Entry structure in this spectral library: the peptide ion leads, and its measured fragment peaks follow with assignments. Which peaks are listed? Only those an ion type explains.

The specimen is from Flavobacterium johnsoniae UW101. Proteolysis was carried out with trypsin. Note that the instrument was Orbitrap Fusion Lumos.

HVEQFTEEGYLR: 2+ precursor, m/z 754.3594
136.07 13 imm. Y
175.12 65 y(1)
209.14 580 a(2)
237.13 421 b(2)
271.18 15 y(2)-NH3
288.20 15 y(2)
348.17 153 b(3)-H2O
357.18 11 int VEQ
366.18 43 b(3)
494.23 39 b(4)
508.29 96 y(4)
613.31 15 a(5)
637.33 69 y(5)
641.30 22 b(5)
745.35 22 precursor-H2O²⁺
745.85 32 precursor-NH3²⁺
766.37 42 y(6)
867.42 143 y(7)
871.39 10 b(7)
1000.43 14 b(8)
1014.48 191 y(8)
1057.45 20 b(9)
1124.53 29 y(9)-H2O
1125.52 66 y(9)-NH3
1142.54 211 y(9)
1220.52 16 b(10)
1253.57 112 y(10)-H2O
1271.58 999 y(10)
1353.63 13 y(11)-NH3
1370.65 288 y(11)
How sure: firm

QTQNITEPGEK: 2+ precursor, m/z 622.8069
129.10 41 y(1)-H2O
130.09 32 y(1)-NH3
147.11 85 y(1)
202.12 43 a(2)
212.10 116 b(2)-H2O
213.09 80 b(2)-NH3
230.11 87 b(2)
243.11 55 int QN
258.14 32 y(2)-H2O
276.15 36 y(2)
284.12 125 int EPG
322.15 26 y(6)-NH3²⁺
333.18 53 y(3)
340.16 41 b(3)-H2O
341.14 88 b(3)-NH3
412.22 68 y(4)-H2O
430.23 999 y(4)
454.20 46 b(4)-H2O
455.19 103 b(4)-NH3
499.25 31 y(9)-H2O²⁺
541.26 85 y(5)-H2O
559.27 87 y(5)
567.29 56 b(5)-H2O
568.27 88 b(5)-NH3
613.80 225 precursor-H2O²⁺
660.32 386 y(6)
773.40 144 y(7)
797.38 122 b(7)-H2O
870.42 48 y(8)-NH3
887.44 199 y(8)
997.49 22 y(9)-H2O
998.48 83 y(9)-NH3
1015.50 104 y(9)
1080.49 39 b(10)-H2O
1116.55 41 y(10)
How sure: firm

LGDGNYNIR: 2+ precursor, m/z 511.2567
129.11 25 imm. R
136.08 220 imm. Y
143.12 93 a(2)
171.11 192 b(2)
173.06 43 int GD
175.12 121 y(1)
286.14 55 b(3)
288.20 76 y(2)
385.22 41 y(3)-NH3
402.24 119 y(3)
565.31 170 y(4)
679.35 85 y(5)
736.37 474 y(6)
851.40 460 y(7)
890.40 52 y(8)-H2O
908.42 999 y(8)
How sure: firm

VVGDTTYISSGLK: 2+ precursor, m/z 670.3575
129.10 74 y(1)-H2O
130.09 35 y(1)-NH3
136.07 66 imm. Y
147.11 64 y(1)
157.10 42 int VG
171.15 999 a(2)
199.14 369 b(2)
404.25 88 y(4)
491.28 301 y(5)
604.36 126 y(6)
767.43 152 y(7)
868.47 155 y(8)
969.52 240 y(9)
1084.55 94 y(10)
1123.56 118 y(11)-H2O
1141.57 952 y(11)
How sure: firm

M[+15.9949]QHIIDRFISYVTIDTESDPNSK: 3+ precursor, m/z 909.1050
212.10 159 b(2)-CH4SO
223.15 73 int HI-CO
234.14 196 y(2)
251.15 79 int HI
276.10 57 b(2)
299.13 129 int PNS
348.19 102 y(3)
349.16 106 b(3)-CH4SO
395.15 48 b(3)-H2O
413.16 144 b(3)
427.23 104 y(4)-H2O
428.21 143 y(4)-NH3
445.24 999 y(4)
455.73 79 b(7)²⁺
498.25 62 a(4)
526.24 69 b(4)
529.27 85 b(8)²⁺
560.26 93 y(5)
585.81 100 b(9)²⁺
620.32 147 b(10)-H2O²⁺
629.32 154 b(10)²⁺
647.30 146 y(6)
701.85 98 b(11)-H2O²⁺
710.85 125 b(11)²⁺
760.39 73 b(12)²⁺
776.34 87 y(7)
801.90 126 b(13)-H2O²⁺
877.39 143 y(8)
992.41 262 y(9)
1105.50 96 y(10)
1193.64 53 b(10)-CH4SO
1206.55 202 y(11)
1239.63 44 b(10)-H2O
1356.71 59 b(11)-CH4SO
1357.70 72 b(11)-CH4SO M+1
1420.70 65 b(11)
1455.77 65 b(12)-CH4SO
How sure: firm

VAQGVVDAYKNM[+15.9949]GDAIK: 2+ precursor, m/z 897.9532
147.11 381 y(1)
171.11 211 b(2)
200.10 214 int AQ
256.17 242 int GVV
257.12 232 int AQG
260.20 223 y(2)
285.16 441 int QGV
299.17 380 b(3)
328.20 327 a(4)
331.23 331 y(3)
356.19 747 b(4)
427.27 628 a(5)
455.26 445 b(5)
503.28 188 y(5)
586.32 155 y(6)-CH4SO
670.83 195 y(12)²⁺
700.36 294 y(7)-CH4SO
748.87 257 y(14)²⁺
764.36 370 y(7)
780.90 248 y(15)-CH4SO²⁺
812.90 275 y(15)²⁺
828.46 220 y(8)-CH4SO
865.96 699 precursor-CH4SO²⁺
892.46 219 y(8)
991.51 279 y(9)-CH4SO
1055.52 329 y(9)
1062.55 219 y(10)-CH4SO
1126.55 492 y(10)
1177.58 673 y(11)-CH4SO
1241.58 777 y(11)
1276.65 999 y(12)-CH4SO
1340.64 717 y(12)
1375.72 287 y(13)-CH4SO
1432.74 436 y(14)-CH4SO
1496.73 251 y(14)
1497.73 349 y(14) M+1
How sure: firm